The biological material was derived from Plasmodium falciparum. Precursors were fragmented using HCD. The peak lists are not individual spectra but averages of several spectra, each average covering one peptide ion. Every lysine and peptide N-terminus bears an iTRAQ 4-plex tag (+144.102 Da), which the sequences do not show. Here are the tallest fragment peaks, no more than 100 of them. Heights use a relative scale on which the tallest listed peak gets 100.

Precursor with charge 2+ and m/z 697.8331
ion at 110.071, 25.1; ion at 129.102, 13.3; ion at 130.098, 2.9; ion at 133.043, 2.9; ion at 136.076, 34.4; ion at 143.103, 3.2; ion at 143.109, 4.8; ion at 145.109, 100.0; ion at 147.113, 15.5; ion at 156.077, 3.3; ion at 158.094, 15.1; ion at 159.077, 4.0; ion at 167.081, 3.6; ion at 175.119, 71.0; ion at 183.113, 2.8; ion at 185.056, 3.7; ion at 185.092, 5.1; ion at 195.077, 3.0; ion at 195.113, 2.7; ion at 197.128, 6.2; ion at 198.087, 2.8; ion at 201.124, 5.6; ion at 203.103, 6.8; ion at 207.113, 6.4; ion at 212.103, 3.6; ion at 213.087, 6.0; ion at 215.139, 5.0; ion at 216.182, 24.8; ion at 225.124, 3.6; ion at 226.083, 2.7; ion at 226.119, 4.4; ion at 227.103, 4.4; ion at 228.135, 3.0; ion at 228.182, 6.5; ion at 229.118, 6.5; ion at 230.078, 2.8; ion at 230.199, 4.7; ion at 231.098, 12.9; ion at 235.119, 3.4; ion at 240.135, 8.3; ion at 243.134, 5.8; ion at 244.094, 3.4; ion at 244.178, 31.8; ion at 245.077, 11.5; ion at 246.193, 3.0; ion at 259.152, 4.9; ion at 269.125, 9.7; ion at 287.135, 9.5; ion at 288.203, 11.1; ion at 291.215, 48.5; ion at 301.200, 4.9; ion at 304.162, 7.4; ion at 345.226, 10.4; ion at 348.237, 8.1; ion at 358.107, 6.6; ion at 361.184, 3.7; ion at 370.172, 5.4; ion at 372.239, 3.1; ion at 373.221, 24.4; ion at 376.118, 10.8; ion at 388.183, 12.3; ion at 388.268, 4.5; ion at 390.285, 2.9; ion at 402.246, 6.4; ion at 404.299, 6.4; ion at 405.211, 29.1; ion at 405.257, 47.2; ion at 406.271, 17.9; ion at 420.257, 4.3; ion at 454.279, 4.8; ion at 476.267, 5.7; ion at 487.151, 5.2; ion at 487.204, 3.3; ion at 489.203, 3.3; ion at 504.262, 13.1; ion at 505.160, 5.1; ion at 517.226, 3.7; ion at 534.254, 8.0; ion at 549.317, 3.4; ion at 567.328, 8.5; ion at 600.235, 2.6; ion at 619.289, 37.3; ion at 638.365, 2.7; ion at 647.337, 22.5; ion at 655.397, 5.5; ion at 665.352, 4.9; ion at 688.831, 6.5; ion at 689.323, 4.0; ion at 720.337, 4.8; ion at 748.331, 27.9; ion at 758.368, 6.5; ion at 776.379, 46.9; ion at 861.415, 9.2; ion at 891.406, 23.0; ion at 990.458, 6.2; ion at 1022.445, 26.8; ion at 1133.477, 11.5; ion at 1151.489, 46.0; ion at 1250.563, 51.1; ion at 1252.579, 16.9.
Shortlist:
1. VEMDELETER, 0.99
PTMs: only the fixed ones
Calculated monoisotopic mass: 1393.6517 Da
Share of listed intensity explained: 59%
Bond coverage: 9 of 9
Taxon: Plasmodium falciparum
Residues whose order the peaks leave open: none
Identified fragments: 145.109 is whole tag; 175.119 is y1; 776.379 is y6; 1151.489 is y9; 619.289 is b4; 244.178 is b1; 405.211 is y3; 748.331 is b5; 1022.445 is y8; 216.182 is a1; 373.221 is b2; 891.406 is y7; 647.337 is y5; 158.094 is y1-NH3; 504.262 is b3; 231.098 is ET internal; 388.183 is y3-NH3; 245.077 is DE internal; 1133.477 is y9-H2O; 376.118 is EMD internal; 345.226 is a2; 287.135 is y2-NH3; 861.415 is b6; 534.254 is y4; 304.162 is y2; 203.103 is ET-CO internal; 358.107 is EMD-H2O internal; 688.831 is prec-H2O(2+); 758.368 is y6-H2O; 990.458 is b7; 213.087 is ET-H2O internal; 243.134 is EL internal; 476.267 is a3; 505.160 is EMDE internal; 215.139 is EL-CO internal; 720.337 is a5; 689.323 is prec-NH3(2+); 517.226 is y4-NH3; 225.124 is EL-H2O internal; 489.203 is MDEL internal; 487.204 is DELE internal